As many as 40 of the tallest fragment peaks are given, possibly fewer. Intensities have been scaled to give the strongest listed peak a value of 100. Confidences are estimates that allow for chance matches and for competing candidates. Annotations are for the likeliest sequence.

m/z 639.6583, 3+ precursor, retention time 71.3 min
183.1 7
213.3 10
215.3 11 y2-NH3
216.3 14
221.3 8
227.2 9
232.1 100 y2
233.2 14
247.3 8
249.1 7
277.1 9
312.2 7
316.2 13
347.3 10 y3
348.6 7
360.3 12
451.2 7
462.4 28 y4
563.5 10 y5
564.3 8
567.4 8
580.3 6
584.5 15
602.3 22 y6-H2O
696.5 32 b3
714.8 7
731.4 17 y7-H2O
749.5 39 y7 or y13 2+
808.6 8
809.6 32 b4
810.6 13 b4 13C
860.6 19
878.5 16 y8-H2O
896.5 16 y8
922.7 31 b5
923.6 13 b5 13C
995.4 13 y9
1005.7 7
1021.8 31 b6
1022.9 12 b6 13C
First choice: [iTRAQ8plex]-DYLLLVM[Oxidation]EGTDDGR
P(correct): 99%
Mods: an iTRAQ 8-plex tag on the N-terminus and oxidation on M7
Calculated monoisotopic mass: 1915.9504 Da
Share of listed intensity explained: 68%
Bond coverage: 8 of 13
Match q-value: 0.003

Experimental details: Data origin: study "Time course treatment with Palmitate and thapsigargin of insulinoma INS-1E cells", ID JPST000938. Sample from Rattus rattus. Sample details: material: INS-1E insulinoma cells; strain: INS-1E. Proteins were digested with trypsin. Mass spectrometer LTQ Orbitrap Velos, fragmentation CID. Low-resolution MS/MS; allow 0.5 m/z on fragment masses.